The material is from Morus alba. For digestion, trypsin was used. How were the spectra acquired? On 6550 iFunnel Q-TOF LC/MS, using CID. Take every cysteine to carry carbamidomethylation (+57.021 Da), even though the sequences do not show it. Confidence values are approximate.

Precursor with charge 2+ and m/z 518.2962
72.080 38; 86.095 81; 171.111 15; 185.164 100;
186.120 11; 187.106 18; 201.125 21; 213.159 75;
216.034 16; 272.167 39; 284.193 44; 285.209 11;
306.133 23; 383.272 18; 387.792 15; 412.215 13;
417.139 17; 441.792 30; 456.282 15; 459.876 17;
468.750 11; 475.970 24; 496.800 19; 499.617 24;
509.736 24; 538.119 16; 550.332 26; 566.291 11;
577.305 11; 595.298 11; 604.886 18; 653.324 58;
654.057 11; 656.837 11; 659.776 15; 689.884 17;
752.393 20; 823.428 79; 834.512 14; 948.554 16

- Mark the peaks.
  * 566.291 = y4
* 653.324 = y5
* 752.393 = y6
* 823.428 = y7
* 412.215 = y7^2
* 213.159 = b2
* 284.193 = b3
* 185.164 = a2
* 171.111 = internal AV
* 187.106 = internal VS
* 72.080 = V immonium
* 86.095 = L/I immonium

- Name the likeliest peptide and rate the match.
  VLAVSVEYR
ID confidence: 0.99

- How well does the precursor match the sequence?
  The mass error is +1.7 ppm, as the calculated m/z is 518.2953.

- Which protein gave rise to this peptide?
  Putative carboxylesterase 12 (L484_012347, W9S910, Morus notabilis), residues 107 to 115; it is shared, with other genes numbering 2.

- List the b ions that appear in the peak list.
  b2 and b3.

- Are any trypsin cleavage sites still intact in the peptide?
  None were missed.